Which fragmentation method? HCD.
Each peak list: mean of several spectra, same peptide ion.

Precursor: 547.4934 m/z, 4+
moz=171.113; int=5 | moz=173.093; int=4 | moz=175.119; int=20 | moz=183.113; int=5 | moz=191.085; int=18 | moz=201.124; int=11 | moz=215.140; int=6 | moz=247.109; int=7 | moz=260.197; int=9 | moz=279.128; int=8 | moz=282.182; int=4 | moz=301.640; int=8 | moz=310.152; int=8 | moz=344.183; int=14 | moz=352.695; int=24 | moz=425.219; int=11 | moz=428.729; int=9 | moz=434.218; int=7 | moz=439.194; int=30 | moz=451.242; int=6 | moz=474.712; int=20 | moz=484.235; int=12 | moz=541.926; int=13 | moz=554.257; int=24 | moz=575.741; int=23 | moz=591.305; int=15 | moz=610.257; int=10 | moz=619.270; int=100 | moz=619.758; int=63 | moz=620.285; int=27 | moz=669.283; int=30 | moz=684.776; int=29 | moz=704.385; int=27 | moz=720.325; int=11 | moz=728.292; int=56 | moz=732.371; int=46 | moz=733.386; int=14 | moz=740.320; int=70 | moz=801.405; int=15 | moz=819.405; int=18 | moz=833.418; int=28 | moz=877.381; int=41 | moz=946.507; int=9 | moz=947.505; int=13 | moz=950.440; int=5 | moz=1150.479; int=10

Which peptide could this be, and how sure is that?
1) YRNQGLSMSSDAHADEYSR - 0.99

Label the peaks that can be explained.
171.113 internal GL, 175.119 y1, 183.113 internal LS-H2O, 201.124 internal LS, 301.640 b5-NH3++, 310.152 b5++, 425.219 y3, 434.218 b3, 439.194 y7++, 474.712 y8++, 554.257 y4, 575.741 y10++, 610.257 y11-H2O++, 620.285 b11++, 669.283 y5, 684.776 y12++, 704.385 a6, 728.292 y13++, 732.371 b6, 733.386 b6 isotope, 740.320 y6, 801.405 b7-H2O, 819.405 b7, 877.381 y7, 950.440 b8, 1150.479 y10